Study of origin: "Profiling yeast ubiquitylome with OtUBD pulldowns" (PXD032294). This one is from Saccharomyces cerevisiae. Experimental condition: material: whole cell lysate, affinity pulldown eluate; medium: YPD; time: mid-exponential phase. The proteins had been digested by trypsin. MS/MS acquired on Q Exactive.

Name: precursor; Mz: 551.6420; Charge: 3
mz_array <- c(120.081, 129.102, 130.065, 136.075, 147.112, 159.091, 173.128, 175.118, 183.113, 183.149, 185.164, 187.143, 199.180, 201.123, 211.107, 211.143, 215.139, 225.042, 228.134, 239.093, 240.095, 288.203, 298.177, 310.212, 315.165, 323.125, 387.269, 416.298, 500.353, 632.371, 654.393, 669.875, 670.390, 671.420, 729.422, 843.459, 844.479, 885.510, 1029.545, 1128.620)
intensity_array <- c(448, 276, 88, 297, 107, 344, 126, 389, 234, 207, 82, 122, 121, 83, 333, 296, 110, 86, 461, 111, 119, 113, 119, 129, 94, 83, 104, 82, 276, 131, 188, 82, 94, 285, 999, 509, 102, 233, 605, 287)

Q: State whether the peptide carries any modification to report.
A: No, nothing to report.

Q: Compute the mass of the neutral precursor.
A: That works out to 1651.904 Da: (m/z − 1.00728) × 3.

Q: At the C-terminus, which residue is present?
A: R, that is, arginine.

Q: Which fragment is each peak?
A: 159.09 immonium W; 175.12 y1; 183.15 internal PL-CO; 211.11 b2-NH3; 211.14 internal PL; 228.13 b2; 298.18 internal SPL; 310.21 internal PLV; 315.17 b3; 416.30 y3; 632.37 y5; 669.88 y11²⁺; 729.42 y6; 843.46 y7; 1029.55 y8; 1128.62 y9

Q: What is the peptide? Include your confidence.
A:
- LNSPLVWNPSELKR, almost certain

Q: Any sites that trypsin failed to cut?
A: 1 skipped, after K13.

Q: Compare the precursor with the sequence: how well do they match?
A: With a calculated m/z of 551.6421, the error comes to -0.3 ppm.